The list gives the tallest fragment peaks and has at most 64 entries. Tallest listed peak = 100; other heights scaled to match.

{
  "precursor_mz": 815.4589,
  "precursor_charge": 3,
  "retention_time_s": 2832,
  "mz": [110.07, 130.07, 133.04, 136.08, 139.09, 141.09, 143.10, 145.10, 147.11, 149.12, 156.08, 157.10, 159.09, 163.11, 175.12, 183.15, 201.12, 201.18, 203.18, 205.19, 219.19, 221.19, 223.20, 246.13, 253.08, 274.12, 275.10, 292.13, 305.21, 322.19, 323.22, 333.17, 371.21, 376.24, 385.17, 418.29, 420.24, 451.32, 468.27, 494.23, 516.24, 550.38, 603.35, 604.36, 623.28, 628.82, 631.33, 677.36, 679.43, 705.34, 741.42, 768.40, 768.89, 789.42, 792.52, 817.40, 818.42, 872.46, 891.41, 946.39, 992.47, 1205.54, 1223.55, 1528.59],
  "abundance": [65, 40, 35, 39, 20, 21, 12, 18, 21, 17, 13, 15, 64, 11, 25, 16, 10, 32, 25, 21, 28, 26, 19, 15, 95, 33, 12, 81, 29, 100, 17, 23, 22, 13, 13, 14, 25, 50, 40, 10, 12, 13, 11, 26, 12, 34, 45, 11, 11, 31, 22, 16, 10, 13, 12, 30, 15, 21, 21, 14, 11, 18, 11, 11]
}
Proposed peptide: [iTRAQ8plex]-EAVHMPATDPISVLEVK[iTRAQ8plex] (0.99)
Modified residues: an iTRAQ 8-plex tag on the N-terminus and an iTRAQ 8-plex tag on K17
Formula: C95[13C]14H182N26[15N]2O32S
Calculated monoisotopic mass: 2443.3606 Da
Mass error: -2.3 ppm
Intensity explained: 18%
Cleavages seen: 8 of 16
Protein: Uncharacterized protein (C7M84_004820, A0A423TJG3)
Measured neutral mass: 2443.355 Da
Order taken from the database: E1-V3, P6-D9, P10-V13
Identified fragments:
451.32  y1 +K[iTRAQ8plex]
550.38  y2 +V
679.43  y3 +E
792.52  y4 +L
604.36  b3 +[iTRAQ8plex]-EAV
741.42  b4 +H
371.21  b4^2
872.46  b5 +M
628.82  b9^2
768.40  b12-H2O^2
110.07  Imm-H

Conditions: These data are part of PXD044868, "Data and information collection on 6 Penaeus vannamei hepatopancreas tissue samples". The sample comes from Penaeus vannamei. Conditions of this sample: material: hepatopancreas; treatment: white spot syndrome virus infection; time: 12 h post infection. Proteolysis: trypsin. Spectra from Q Exactive HF.